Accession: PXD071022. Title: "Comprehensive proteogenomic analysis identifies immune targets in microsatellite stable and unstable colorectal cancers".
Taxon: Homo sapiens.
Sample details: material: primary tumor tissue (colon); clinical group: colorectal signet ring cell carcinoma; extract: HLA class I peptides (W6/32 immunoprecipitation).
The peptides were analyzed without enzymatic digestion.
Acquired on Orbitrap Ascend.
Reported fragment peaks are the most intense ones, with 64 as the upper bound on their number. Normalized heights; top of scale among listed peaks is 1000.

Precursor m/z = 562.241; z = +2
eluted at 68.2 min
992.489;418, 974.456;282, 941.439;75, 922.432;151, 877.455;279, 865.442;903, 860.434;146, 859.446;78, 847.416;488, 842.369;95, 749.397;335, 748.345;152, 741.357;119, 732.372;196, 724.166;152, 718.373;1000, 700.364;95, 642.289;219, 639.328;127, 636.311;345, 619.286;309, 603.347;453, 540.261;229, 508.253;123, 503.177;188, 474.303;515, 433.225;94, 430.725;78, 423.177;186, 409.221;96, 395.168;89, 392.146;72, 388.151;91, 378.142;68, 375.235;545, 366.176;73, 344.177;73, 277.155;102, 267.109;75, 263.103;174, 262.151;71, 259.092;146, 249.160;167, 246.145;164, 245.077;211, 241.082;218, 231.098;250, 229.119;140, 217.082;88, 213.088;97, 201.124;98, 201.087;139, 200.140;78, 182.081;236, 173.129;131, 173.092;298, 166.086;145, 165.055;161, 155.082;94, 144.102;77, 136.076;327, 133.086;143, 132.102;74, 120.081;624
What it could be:
- [-17.0265]-QEDEVMRAY	90%
PTMs: cyclisation to pyroglutamate on the N-terminus; Explained intensity: 10%; Bond coverage: 5 of 8; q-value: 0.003; Observed mass: 1122.467 Da; Residues the ladder does not order: Q1-E2, D3-E4, R7-A8
Labelled peaks: {"136.076": "Imm-Y", "182.081": "y1", "213.088": "a2", "241.082": "b2", "409.221": "y3", "540.261": "y4", "639.328": "y5"}